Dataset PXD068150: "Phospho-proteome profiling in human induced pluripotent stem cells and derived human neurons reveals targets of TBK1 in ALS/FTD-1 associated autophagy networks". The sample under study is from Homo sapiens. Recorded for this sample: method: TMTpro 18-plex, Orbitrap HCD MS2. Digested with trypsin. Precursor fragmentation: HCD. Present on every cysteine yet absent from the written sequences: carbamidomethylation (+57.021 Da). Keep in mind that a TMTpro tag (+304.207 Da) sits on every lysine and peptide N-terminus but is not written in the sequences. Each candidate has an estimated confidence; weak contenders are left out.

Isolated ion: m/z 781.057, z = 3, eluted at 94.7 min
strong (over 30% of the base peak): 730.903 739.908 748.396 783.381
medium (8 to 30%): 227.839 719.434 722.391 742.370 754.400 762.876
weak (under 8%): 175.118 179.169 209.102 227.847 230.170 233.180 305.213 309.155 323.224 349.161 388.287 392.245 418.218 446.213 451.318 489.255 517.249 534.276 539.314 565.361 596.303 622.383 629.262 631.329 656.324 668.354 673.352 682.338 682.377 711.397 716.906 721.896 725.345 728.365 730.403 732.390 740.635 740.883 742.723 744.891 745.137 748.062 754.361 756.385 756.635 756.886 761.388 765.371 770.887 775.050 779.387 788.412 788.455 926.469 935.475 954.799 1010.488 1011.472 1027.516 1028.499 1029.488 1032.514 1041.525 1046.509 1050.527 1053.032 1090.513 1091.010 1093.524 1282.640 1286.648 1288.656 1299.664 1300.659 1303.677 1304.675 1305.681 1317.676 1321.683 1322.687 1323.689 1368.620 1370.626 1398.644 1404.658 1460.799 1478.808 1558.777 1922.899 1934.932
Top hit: SFEDPPNHARS[Phospho]PGNK (firm, 99%)
Elemental formula: C86[13C]14H156N25[15N]4O33P; Monoisotopic mass: 2340.1509 Da; Intensity explained: 51%; Cleavages seen: 9 of 14; Source protein: DNA (cytosine-5)-methyltransferase 1 (DNMT1, P26358); Location: 1095-1109; Species: Homo sapiens; Residues whose order the peaks leave open: P5-R10
What each peak is:
  209.102 internal HA
  305.213 whole tag
  309.155 internal PPN
  349.161 internal PNH
  392.245 b1
  446.213 internal PPNH
  451.318 y1
  517.249 internal PPNHA
  539.314 b2
  565.361 y2
  622.383 y3
  668.354 b3
  673.352 internal PPNHAR
  682.377 y10-H3PO4++
  719.434 y4
  728.365 b10++
  730.903 y11-H3PO4++
  748.396 precursor-H3PO4+++
  762.876 b11-H3PO4++
  765.371 b4-H2O
  770.887 y11-H2O++
  775.050 precursor-H2O+++
  783.381 b4
  788.412 y12-H3PO4++
  788.455 y5-H3PO4
  926.469 y14-H3PO4++
  1460.799 y11-H3PO4
  1558.777 y11